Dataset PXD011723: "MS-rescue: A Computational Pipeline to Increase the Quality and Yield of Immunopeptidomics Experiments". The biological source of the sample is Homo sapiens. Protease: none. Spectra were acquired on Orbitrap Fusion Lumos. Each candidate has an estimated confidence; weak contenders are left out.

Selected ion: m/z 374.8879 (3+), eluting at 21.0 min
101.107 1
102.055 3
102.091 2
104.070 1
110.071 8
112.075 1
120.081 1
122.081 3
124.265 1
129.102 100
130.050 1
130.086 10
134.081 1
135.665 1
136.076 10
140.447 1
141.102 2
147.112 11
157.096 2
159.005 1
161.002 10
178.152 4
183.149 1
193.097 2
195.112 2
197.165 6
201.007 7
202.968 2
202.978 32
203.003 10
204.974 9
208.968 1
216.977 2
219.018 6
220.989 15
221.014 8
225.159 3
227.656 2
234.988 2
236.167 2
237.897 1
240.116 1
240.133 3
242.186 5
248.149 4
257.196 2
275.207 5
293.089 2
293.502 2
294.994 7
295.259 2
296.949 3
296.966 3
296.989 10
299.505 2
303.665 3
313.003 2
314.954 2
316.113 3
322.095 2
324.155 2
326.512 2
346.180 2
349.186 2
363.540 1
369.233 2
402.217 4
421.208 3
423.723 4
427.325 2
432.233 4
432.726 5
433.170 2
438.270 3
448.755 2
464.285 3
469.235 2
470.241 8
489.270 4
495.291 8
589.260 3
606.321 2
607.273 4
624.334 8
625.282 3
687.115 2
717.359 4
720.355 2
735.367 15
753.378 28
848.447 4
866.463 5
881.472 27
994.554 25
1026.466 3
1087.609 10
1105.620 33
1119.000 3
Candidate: KIKEEGYKK, probability 0.99
PTMs: none
Formula: C51H87N13O15
Theoretical neutral mass: 1121.6445 Da
Precursor mass error: -2.3 ppm
Matched intensity: 50%
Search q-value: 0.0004
Organism: Homo sapiens
Neutral mass: 1121.642 Da
Peak assignments: y1 147.112, y2 275.207, y3 438.270, y4 495.291, y4^2 248.149, y5 624.334, y6 753.378, y7 881.472, y8 994.554, b2 242.186, b7 848.447, y1-H2O 129.102, y1-NH3 130.086, y2-H2O 257.196, y5-H2O 606.321, y5-H2O^2 303.665, y6-H2O 735.367, y7-H2O^2 432.233, y7-NH3^2 432.726, y8-NH3^2 489.270, b2-NH3 225.159, a1 101.107, EEG internal 316.113, GYK internal 349.186, E immonium 102.055, Y immonium 136.076